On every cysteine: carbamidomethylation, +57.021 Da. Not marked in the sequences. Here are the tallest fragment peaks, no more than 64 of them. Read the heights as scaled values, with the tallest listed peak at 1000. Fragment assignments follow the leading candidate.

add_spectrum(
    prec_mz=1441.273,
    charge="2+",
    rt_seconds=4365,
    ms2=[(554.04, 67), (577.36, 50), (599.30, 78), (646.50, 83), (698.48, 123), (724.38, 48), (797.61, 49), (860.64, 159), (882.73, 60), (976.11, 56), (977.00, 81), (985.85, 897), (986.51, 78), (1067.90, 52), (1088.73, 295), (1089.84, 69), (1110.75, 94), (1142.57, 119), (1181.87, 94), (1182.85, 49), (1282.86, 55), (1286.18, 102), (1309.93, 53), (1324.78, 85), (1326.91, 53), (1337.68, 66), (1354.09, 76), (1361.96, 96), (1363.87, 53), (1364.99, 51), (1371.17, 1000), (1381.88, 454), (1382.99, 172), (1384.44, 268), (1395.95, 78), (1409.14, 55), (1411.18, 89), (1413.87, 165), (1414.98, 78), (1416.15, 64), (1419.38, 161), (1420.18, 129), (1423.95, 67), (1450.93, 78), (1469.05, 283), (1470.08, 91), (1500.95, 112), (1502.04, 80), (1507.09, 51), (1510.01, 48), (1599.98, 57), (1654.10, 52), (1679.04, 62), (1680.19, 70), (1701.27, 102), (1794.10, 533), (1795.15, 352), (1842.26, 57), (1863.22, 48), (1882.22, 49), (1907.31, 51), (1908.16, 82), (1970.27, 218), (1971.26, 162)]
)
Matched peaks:
y(26)(2+): 1371.17
y(18)(2+): 985.85
b(17): 1794.10
b(13): 1381.88
b(17) M+1: 1795.15
y(10): 1088.73
b(14): 1469.05
y(18): 1970.27
b(13) M+1: 1382.99
y(13): 1413.87
y(18) M+1: 1971.26
y(8): 860.64
b(7): 698.48
y(21)(2+): 1142.57
y(14): 1500.95
y(16): 1701.27
y(24)(2+): 1286.18
y(26)-H2O(2+): 1361.96
b(11): 1181.87
b(14) M+1: 1470.08
y(6): 646.50
y(14) M+1: 1502.04
y(13) M+1: 1414.98
b(14)-H2O: 1450.93
y(13)-H2O: 1395.95
b(6): 599.30
b(16) M+1: 1680.19
y(10) M+1: 1089.84
b(16): 1679.04
y(15): 1599.98
b(12): 1282.86
b(13)-H2O: 1363.87
b(18): 1907.31
b(11) M+1: 1182.85
b(8): 797.61
Possible sequences:
1. [Delta:H(2)C(2)]-DGISAEVVDLRTVSPLDIDTIIASVEK: more likely than not, 80%
2. something unlisted: less likely, 20%
Precursor neutral mass: 2880.531 Da

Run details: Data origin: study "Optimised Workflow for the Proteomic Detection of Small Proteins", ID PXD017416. Sample from Bacillus subtilis subsp. subtilis str. 168. Recorded for this sample: strain: 168 trp+; material: cells (intracellular proteins); extract: Lys-C digest; method: LTQ Orbitrap Elite, CID. Frag. method: CID. Low-resolution MS/MS; allow 0.5 m/z on fragment masses.